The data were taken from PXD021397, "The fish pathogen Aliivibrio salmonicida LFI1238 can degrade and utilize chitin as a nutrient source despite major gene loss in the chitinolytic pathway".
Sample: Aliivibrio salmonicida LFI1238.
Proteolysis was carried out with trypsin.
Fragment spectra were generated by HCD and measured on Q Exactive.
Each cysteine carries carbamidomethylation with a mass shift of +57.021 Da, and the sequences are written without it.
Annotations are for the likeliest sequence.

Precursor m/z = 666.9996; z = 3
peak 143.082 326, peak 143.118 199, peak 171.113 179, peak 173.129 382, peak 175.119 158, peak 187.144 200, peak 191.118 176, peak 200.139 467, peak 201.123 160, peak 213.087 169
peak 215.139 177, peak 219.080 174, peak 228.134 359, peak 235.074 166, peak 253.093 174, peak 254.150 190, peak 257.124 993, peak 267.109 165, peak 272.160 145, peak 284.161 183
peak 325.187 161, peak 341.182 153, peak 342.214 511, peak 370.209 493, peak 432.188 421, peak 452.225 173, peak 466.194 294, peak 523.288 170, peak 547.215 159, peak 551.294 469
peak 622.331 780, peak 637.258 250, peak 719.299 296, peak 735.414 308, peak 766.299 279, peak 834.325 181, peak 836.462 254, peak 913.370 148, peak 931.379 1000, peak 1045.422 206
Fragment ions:
432.188,y3
547.215,y4
719.299,y6
834.325,y7
931.379,y8
466.194,y8²⁺
1045.422,y9
143.082,b2
257.124,b3
370.209,b4
913.370,y8-H2O
523.288,b6-NH3
342.214,a4
254.150,int GIT-H2O
272.160,int GIT
325.187,int LNP
637.258,int PDTADH
Candidate: AANIIGITSLNPDTADHEF
Confidence: 99%
Error: +3.8 ppm | Backbone bonds with an ion: 9 of 18 | Species: Aliivibrio salmonicida | Precursor neutral mass: 1997.977 Da